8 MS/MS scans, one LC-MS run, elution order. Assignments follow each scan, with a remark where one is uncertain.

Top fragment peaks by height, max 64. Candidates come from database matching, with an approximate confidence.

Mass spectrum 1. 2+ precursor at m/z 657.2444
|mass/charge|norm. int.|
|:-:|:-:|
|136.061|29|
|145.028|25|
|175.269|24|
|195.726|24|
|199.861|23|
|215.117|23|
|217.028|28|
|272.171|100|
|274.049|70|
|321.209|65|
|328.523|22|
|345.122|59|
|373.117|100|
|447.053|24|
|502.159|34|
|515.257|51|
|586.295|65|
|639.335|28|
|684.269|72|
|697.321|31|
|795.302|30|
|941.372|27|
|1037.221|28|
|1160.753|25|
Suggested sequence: none found
Neutral mass: 1312.474 Da

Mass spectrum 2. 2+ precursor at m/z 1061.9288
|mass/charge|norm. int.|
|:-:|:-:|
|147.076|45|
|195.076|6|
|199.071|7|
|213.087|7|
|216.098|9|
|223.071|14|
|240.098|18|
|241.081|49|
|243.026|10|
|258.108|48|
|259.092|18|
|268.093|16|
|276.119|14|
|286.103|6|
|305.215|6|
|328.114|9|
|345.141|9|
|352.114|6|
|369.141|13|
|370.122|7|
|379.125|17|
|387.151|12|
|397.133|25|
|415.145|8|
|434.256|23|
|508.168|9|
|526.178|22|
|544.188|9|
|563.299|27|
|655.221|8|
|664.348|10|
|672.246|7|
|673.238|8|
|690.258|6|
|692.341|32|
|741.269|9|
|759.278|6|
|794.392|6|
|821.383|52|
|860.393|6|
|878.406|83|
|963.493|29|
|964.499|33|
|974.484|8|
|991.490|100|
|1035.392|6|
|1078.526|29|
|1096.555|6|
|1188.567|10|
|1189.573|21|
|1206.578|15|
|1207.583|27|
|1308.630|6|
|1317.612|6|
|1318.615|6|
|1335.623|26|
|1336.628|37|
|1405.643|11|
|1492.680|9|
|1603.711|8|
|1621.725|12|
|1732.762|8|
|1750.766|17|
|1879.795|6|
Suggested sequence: (tmtpro)-EEEEGISQESS(ph)EEEQ (weak) or (tmtpro)-EEEEGISQES(ph)SEEEQ (weak)
Organism: Homo sapiens
Neutral mass: 2121.843 Da
Marked peaks under the best match: 147.076 y1; 216.098 int. SQ; 258.108 y2-H2O; 259.092 y2-NH3; 276.119 y2; 305.215 intact tag; 345.141 int. SQE; 387.151 y3-H2O; 434.256 b1; 563.299 b2; 664.348 a3; 690.258 y6-H3PO4; 692.341 b3; 821.383 b4; 860.393 b5-H2O; 878.406 b5; 963.493 a6; 964.499 a6 isotope; 991.490 b6; 1078.526 b7; 1188.567 b8-H2O; 1206.578 b8; 1317.612 b9-H2O; 1318.615 b9-H2O isotope; 1335.623 b9; 1336.628 b9 isotope

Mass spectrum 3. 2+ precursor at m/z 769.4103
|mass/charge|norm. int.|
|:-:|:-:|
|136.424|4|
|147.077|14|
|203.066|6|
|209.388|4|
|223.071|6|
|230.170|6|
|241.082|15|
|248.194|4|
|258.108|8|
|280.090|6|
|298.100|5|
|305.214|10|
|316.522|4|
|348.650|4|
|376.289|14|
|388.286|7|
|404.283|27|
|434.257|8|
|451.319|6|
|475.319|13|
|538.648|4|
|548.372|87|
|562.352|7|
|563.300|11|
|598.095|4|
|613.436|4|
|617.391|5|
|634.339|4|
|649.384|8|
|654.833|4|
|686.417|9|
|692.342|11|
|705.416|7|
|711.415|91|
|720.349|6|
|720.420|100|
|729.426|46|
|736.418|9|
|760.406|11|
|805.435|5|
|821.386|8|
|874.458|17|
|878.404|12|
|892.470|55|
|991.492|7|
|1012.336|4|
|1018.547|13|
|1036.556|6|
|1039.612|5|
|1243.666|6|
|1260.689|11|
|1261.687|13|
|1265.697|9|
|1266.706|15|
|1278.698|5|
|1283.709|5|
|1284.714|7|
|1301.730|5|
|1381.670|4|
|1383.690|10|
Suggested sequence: (tmtpro)-VASSSSS(ph)PK(tmtpro) (strong) or (tmtpro)-VASSSS(ph)SPK(tmtpro) (very weak)
Modifications: a TMTpro tag on the N-terminus, phosphorylation on S7 and a TMTpro tag on K9
Bond coverage: 7 of 8
Organism: Homo sapiens
Neutral mass: 1536.806 Da
Order not shown by the fragments: S6-S7
Marked peaks under the best match: 305.214 intact tag; 376.289 a1; 404.283 b1; 451.319 y1; 475.319 b2; 548.372 y2; 562.352 b3; 617.391 y3-H3PO4; 649.384 b4; 720.420 precursor-H3PO4(2+); 736.418 b5; 760.406 precursor-H2O(2+); 805.435 b6-H2O; 892.470 b7-H3PO4; 1036.556 y8-H3PO4

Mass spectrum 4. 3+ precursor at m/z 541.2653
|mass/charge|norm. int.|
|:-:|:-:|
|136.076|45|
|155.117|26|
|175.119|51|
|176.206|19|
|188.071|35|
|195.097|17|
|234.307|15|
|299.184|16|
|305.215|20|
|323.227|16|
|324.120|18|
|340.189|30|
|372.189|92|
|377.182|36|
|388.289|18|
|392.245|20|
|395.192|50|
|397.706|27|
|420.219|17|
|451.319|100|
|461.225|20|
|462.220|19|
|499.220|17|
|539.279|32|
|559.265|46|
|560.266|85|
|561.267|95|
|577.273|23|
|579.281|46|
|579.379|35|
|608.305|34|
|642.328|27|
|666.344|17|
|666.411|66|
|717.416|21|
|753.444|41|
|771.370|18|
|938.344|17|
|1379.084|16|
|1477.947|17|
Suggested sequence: (tmtpro)-SM(ox)S(ph)YSSQK(tmtpro) (strong)
Modifications: a TMTpro tag on the N-terminus, oxidation on M2, phosphorylation on S3 and a TMTpro tag on K8
Bond coverage: 6 of 7
Organism: Homo sapiens
Neutral mass: 1620.774 Da
Order not shown by the fragments: S3-Y4
Marked peaks: 136.076 imm. Y; 305.215 intact tag; 392.245 b1; 451.319 y1; 539.279 b2; 579.379 y2; 608.305 b3-H3PO4; 666.411 y3; 753.444 y4; 771.370 b4-H3PO4

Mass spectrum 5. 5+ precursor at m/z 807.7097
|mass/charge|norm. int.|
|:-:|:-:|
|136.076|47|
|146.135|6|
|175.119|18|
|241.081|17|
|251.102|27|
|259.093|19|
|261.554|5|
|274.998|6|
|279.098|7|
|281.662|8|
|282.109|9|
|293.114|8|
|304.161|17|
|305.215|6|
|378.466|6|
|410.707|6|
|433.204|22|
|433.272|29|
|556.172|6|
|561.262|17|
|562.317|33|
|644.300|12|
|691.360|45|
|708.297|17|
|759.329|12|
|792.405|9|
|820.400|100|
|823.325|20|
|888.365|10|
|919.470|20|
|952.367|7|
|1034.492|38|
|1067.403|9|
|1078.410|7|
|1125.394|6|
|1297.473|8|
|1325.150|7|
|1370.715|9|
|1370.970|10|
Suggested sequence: (tmtpro)-QEEEVDYES(ph)EEEEEREGEENDDEDM(ox)QEER (strong)
Modifications: a TMTpro tag on the N-terminus, phosphorylation on S9 and oxidation on M25
Bond coverage: 14 of 28
Organism: Homo sapiens
Neutral mass: 4033.512 Da
Order not shown by the fragments: Y7-D21
Marked peaks: 136.076 imm. Y; 175.119 y1; 241.081 int. EE-H2O; 251.102 int. DY-CO; 259.093 int. EE; 279.098 int. DY; 293.114 int. YE; 304.161 y2; 305.215 intact tag; 433.204 y3; 433.272 b1; 561.262 y4; 562.317 b2; 644.300 y5-CH4SO; 691.360 b3; 708.297 y5; 759.329 y6-CH4SO; 792.405 a4; 820.400 b4; 823.325 y6; 888.365 y7-CH4SO; 919.470 b5; 952.367 y7; 1034.492 b6; 1067.403 y8

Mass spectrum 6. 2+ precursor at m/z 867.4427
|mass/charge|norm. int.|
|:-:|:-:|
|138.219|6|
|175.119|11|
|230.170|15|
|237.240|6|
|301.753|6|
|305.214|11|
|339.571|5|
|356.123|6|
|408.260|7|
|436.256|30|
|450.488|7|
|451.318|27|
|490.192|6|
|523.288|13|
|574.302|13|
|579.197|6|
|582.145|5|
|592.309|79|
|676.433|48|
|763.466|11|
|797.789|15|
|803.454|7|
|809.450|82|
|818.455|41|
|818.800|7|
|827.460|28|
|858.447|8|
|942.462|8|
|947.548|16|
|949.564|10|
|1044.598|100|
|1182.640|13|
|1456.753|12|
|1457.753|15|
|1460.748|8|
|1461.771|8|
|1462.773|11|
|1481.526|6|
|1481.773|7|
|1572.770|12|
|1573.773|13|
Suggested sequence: (tmtpro)-MSS(ph)PPSSPQK(tmtpro) (very strong)
Modifications: a TMTpro tag on the N-terminus, phosphorylation on S3 and a TMTpro tag on K10
Bond coverage: 7 of 9
Organism: Homo sapiens
Neutral mass: 1732.871 Da
Order not shown by the fragments: P5-S6, P8-Q9
Marked peaks: 305.214 intact tag; 408.260 a1; 436.256 b1; 451.318 y1; 523.288 b2; 592.309 b3-H3PO4; 676.433 y3; 763.466 y4; 818.455 precursor-H3PO4(2+); 858.447 precursor-H2O(2+); 947.548 y6; 1044.598 y7

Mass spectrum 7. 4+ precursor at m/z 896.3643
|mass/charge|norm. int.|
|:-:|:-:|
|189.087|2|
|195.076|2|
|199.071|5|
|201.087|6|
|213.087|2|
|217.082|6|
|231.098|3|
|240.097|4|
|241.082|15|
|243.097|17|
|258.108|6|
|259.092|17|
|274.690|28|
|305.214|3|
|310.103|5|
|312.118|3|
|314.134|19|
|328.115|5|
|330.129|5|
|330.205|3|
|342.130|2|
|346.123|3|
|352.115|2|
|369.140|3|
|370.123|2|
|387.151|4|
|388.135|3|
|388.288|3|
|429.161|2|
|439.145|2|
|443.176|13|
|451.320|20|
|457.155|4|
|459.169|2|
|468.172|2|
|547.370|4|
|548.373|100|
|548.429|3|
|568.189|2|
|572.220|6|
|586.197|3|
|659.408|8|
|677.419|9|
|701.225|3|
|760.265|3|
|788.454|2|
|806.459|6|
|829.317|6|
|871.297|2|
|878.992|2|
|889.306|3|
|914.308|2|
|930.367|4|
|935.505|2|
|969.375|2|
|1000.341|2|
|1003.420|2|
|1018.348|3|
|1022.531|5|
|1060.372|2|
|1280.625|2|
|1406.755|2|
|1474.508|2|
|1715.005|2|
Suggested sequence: (ac)-AEAEEQETGS(ph)LEESTDESEEEESEEEPK(tmtpro) (very weak) or (ac)-AEAEEQETGSLEESTDES(ph)EEEESEEEPK(tmtpro) (very weak) or (ac)-AEAEEQETGSLEES(ph)TDESEEEESEEEPK(tmtpro) (very weak) or (ac)-AEAEEQETGSLEEST(ph)DESEEEESEEEPK(tmtpro) (very weak)
Organism: Homo sapiens
Neutral mass: 3581.428 Da
Marked peaks under the best match: 189.087 int. ST; 199.071 int. ES-H2O; 201.087 int. EA; 213.087 int. ET-H2O; 217.082 int. ES; 231.098 int. ET; 240.097 int. EQ-H2O; 241.082 int. EE-H2O; 243.097 b2; 258.108 int. EQ; 259.092 int. EE; 274.690 y2(2+); 305.214 intact tag; 312.118 int. EAE-H2O; 314.134 b3; 328.115 int. EES-H2O; 330.129 int. EAE; 330.205 y3-H2O(2+); 346.123 int. EES; 369.140 int. EEQ-H2O; 370.123 int. EEE-H2O; 387.151 int. EEQ; 388.135 int. EEE; 443.176 b4; 451.320 y1; 459.169 int. EAEE; 548.373 y2; 572.220 b5; 659.408 y3-H2O; 677.419 y3; 788.454 y4-H2O; 806.459 y4; 829.317 b7; 930.367 b8; 935.505 y5; 969.375 b9-H2O; 1022.531 y6; 1280.625 y8

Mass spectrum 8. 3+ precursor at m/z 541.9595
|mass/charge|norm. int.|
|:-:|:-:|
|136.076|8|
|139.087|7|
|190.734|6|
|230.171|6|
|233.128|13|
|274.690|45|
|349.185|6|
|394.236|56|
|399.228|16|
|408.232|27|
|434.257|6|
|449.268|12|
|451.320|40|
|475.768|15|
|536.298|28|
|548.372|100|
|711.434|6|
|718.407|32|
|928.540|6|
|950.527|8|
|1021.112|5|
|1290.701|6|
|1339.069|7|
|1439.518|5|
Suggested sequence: (tmtpro)-LAQES(ph)YPK(tmtpro) (weak)
Neutral mass: 1622.857 Da
Marked peaks: 136.076 imm. Y; 274.690 y2(2+); 451.320 y1; 548.372 y2; 711.434 y3

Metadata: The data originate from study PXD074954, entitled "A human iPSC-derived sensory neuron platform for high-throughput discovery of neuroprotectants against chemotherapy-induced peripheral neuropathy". The sample comes from Homo sapiens. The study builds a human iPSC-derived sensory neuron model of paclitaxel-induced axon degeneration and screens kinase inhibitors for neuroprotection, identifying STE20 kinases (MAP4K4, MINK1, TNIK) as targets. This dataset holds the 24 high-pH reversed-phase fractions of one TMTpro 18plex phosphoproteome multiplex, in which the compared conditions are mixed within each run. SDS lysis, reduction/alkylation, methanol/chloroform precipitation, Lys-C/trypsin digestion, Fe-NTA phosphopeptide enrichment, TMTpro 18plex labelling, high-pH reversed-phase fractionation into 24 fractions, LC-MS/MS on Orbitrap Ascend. Sample conditions: run type: fraction series; extract: Fe-NTA phosphopeptide enrichment; fraction: 1. Protease for the digest: trypsin. Instrument used: Orbitrap Ascend. Fragmentation used: HCD.